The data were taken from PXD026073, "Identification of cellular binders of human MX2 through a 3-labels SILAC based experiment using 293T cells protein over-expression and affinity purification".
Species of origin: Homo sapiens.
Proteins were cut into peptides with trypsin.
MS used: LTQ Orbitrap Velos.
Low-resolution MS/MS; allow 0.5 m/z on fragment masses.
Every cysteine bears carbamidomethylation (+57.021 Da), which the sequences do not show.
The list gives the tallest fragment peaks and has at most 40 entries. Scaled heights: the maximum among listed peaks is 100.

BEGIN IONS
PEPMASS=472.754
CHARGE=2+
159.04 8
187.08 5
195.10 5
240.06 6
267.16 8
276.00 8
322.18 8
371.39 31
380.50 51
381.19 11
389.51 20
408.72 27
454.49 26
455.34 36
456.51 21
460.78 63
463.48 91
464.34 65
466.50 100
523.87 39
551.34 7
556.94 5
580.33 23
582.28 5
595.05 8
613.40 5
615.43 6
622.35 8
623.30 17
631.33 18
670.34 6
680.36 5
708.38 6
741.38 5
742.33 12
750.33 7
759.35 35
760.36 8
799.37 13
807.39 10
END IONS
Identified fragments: prec-H2O^2 463.48 | y6^2 380.50 | b6-H2O 631.33 | y5 623.30 | y6-H2O 742.33 | b3 322.18
Candidate peptides: {"ALHVNNDR(+6)": "40%"}
Neutral mass: 943.493 Da